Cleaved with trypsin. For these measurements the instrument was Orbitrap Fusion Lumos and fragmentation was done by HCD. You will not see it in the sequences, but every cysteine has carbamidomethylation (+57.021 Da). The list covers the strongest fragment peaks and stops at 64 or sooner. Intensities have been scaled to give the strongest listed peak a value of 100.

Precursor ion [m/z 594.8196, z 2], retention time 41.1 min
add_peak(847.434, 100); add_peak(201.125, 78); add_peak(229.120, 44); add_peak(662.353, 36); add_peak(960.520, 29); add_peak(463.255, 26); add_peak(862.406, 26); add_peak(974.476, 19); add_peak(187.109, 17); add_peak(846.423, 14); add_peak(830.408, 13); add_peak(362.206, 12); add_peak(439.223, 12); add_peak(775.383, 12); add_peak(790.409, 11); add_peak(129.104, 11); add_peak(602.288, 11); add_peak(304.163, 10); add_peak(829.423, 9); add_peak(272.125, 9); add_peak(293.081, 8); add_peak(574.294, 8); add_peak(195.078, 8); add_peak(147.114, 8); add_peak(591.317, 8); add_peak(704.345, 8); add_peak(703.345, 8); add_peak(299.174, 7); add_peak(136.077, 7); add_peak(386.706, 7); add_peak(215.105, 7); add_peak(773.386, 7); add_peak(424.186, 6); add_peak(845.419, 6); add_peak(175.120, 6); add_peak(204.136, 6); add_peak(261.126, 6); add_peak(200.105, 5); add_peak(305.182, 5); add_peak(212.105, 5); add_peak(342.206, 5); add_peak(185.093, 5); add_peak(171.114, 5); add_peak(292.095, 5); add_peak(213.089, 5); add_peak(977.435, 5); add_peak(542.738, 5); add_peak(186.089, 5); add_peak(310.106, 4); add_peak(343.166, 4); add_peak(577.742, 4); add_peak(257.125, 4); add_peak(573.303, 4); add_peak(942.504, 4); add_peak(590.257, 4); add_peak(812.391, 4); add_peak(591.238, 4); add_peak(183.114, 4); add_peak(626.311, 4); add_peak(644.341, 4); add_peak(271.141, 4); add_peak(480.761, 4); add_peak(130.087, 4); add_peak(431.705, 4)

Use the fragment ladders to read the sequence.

Taking the precursor at m/z 594.8196 with its charge of 2+, we get a neutral mass of 1187.625 Da.

Reading from the C-terminal end, the y series starts at water plus a proton (19.018):
y1 147.114: +128.096 = K
y2 204.136: +57.022 = G
y3 305.182: +101.046 = T
y4 362.206: +57.024 = G
y5 463.255: +101.049 = T
y6 591.317: +128.062 = Q
y7 662.353: +71.036 = A
y8 790.409: +128.056 = Q
y9 847.434: +57.025 = G
y10 960.520: +113.086 = L/I
End of the y ladder to MH+: 228.11 = a mass that would fit D + L/I, or E + V, or M + P

b series, N-terminal residue first, counted from a proton (1.007):
b2 229.120: +228.113 = a mass that would fit D + L/I, or E + V, or M + P
b3 342.206: +113.086 = L/I

Putting the steps together: {228.113}LGQAQTGTGK. This is not a full sequence. Leu and Ile weigh the same, so both are written L.

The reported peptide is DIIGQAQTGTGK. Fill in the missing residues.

Gap 228.113 -> DI (228.111)
Peptide mass: 1187.615 Da (calculated).

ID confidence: 0.99
Marked peaks:
m/z 847.434: y9
m/z 201.125: a2
m/z 229.120: b2
m/z 662.353: y7
m/z 960.520: y10
m/z 463.255: y5
m/z 187.109: y2-NH3
m/z 830.408: y9-NH3
m/z 362.206: y4
m/z 790.409: y8
m/z 129.104: y1-H2O
m/z 829.423: y9-H2O
m/z 574.294: y6-NH3
m/z 147.114: y1
m/z 591.317: y6
m/z 299.174: IGQ internal
m/z 386.706: y8-H2O 2+
m/z 773.386: y8-NH3
m/z 204.136: y2
m/z 200.105: QA internal
m/z 305.182: y3
m/z 342.206: b3
m/z 171.114: IG internal
m/z 186.089: GQ internal
m/z 257.125: GQA internal
m/z 573.303: y6-H2O
m/z 942.504: y10-H2O
m/z 644.341: y7-H2O
m/z 480.761: y10 2+
m/z 130.087: y1-NH3
Looks chimeric with: NPDPYYYEK [z=2] - b2 212.105, b4 424.186, y3 439.223, y4 602.288, y6 862.406, y7 977.435